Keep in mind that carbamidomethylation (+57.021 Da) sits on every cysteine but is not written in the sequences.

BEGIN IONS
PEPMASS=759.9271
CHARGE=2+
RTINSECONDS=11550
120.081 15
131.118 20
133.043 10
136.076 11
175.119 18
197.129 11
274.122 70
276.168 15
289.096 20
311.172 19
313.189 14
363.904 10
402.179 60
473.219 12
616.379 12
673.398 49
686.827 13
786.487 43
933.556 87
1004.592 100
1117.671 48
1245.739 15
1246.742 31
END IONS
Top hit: ICQLAFLGQIVTR, 0.80; alternatively ICQLAFLGNIITR, 0.05
Another sequence also explains some of the peaks.
Neutral mass: 1517.840 Da
Peaks accounted for for the leading candidate: 120.08 is immonium F | 133.04 is immonium C(cam) | 175.12 is y1 | 274.12 is b2 | 276.17 is y2 | 289.10 is CQ internal | 313.19 is QLA internal | 402.18 is b3 | 473.22 is CQLA internal | 616.38 is y5 | 673.40 is y6 | 786.49 is y7 | 933.56 is y8 | 1004.59 is y9 | 1117.67 is y10 | 1245.74 is y11

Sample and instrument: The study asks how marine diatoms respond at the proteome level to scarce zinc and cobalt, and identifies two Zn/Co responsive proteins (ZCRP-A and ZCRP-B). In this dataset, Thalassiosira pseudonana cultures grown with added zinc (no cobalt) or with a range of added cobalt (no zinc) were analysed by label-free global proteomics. Digestion of the proteins employed trypsin. The instrument used was Q Exactive.